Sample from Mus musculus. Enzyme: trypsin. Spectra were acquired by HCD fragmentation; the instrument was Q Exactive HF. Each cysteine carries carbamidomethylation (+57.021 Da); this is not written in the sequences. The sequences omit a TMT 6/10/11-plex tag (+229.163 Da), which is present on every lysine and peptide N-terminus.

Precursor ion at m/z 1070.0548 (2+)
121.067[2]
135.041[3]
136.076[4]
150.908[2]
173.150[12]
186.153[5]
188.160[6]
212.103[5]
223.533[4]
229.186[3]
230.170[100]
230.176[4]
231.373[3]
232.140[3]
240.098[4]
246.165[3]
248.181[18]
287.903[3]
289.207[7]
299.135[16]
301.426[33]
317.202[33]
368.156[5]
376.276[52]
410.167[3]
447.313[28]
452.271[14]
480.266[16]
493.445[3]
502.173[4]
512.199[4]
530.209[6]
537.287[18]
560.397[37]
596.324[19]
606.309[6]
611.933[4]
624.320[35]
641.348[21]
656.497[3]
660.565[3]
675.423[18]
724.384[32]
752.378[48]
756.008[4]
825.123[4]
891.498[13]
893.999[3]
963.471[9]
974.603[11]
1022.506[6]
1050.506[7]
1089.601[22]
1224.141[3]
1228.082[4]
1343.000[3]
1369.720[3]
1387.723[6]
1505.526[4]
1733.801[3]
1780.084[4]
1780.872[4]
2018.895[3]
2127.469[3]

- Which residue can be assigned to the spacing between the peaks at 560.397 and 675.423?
  The residue mass of aspartate (D) is 115.027, which matches the gap of 115.026.

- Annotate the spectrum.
  376.276 is y1, 447.313 is y2, 560.397 is y3, 675.423 is y4, 891.498 is y6, 1089.601 is y8, 1387.723 is y11, 317.202 is b1, 480.266 is b2, 537.287 is b3, 624.320 is b4, 752.378 is b5, 963.471 is b7, 1050.506 is b8, 1369.720 is y11-H2O, 606.309 is b4-H2O, 289.207 is a1, 452.271 is a2, 596.324 is a4, 724.384 is a5, 1022.506 is a8, 212.103 is internal PN, 299.135 is internal PNS, 530.209 is internal PTSED, 136.076 is imm Y, 230.170 is cleaved tag

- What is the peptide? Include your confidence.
  SYGSQPNSPTSEDLAK
Certainty: 0.99
Other candidates: n/a